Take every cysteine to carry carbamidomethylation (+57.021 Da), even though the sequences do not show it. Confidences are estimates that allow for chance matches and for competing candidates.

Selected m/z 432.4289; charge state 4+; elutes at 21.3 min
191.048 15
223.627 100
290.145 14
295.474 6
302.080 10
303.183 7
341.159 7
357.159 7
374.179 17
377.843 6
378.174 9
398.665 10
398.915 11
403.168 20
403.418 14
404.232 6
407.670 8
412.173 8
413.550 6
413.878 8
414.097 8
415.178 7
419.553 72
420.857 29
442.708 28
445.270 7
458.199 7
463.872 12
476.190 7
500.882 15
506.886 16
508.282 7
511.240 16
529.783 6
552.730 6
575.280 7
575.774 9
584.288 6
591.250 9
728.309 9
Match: [Carbamyl]-M[Oxidation]EEEQHHWDDRR
Reliability: 0.99
Modifications: carbamylation on the N-terminus and oxidation on M1
Molecular formula: C69H99N25O26S
Calculated mass: 1725.6914 Da
Precursor mass error: -2.8 ppm
Explained intensity: 35%
Bond coverage: 5 of 11
Organism: Homo sapiens
Order taken from the database: E2-Q5, W8-D9, D10-R12
Annotation: 191.048 is b1, 223.627 is y3 2+, 295.474 is y6 3+, 302.080 is b2-H2O, 341.159 is y7 3+, 374.179 is y5 2+, 442.708 is y6 2+, 511.240 is y7 2+

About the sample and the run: Taxon: Homo sapiens. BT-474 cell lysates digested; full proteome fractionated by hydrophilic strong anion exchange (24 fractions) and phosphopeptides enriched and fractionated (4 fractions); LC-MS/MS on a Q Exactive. Sample conditions: strain: BT-474; material: cultured breast cancer cells; extract: full proteome, hydrophilic strong anion exchange fractionation; fraction: 24. Digested with trypsin. Tandem mass spectra were obtained by HCD.